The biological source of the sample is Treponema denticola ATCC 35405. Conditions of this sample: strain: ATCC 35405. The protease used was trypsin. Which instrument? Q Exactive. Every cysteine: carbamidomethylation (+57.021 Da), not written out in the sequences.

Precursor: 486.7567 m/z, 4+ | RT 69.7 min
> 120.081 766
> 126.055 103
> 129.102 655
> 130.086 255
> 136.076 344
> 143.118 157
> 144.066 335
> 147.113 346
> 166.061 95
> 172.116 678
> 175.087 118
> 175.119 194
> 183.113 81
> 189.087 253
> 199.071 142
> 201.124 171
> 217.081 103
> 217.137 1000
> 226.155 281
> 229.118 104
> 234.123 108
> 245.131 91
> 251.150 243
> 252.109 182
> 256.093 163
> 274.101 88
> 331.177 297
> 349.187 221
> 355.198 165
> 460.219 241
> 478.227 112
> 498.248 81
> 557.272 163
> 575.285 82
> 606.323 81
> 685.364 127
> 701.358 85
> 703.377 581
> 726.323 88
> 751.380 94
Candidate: MIDTGILHNFVPKEW[+15.9949]K, probability 0.40 / none of these, probability 0.60
Observed mass: 1942.998 Da
Identified fragments: 217.137 (a2+), 120.081 (Imm-F), 129.102 (y1-H2O+), 703.377 (y5+), 147.113 (y1+), 331.177 (y2-H2O+), 226.155 (internal PK), 130.086 (y1-NH3+), 189.087 (internal DT-CO), 251.150 (internal LH), 460.219 (y3-H2O+), 349.187 (y2+), 252.109 (internal HN), 201.124 (internal ID-CO), 355.198 (internal PKE), 557.272 (internal PKEW[+15.9949]), 256.093 (internal DTG-H2O), 199.071 (internal DT-H2O), 685.364 (y5-H2O+), 478.227 (y3+), 229.118 (internal ID), 217.081 (internal DT), 245.131 (b2+), 274.101 (internal DTG), 606.323 (y4+), 498.248 (b9++)